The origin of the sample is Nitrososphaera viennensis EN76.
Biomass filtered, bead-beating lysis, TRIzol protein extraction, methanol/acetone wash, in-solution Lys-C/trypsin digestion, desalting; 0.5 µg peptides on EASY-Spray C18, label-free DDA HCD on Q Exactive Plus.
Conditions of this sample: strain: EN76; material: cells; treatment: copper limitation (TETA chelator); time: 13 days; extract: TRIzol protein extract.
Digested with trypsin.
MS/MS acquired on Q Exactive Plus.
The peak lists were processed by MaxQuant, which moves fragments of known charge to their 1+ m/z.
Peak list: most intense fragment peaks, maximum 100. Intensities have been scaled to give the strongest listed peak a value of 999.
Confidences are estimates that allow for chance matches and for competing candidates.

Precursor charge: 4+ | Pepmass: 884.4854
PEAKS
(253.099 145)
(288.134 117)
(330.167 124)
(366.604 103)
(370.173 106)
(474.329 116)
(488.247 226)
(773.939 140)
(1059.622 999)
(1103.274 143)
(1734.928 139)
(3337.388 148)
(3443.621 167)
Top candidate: DLTPDLAIIRIQPSDGSPVPDFKPGQFVTLGLK
Est. probability: 0.60
Other candidates: anything else 0.40
Neutral mass: 3533.912 Da
Peak identities:
1059.622: y10
488.247: internal PDFK
773.939: y14++
330.167: b3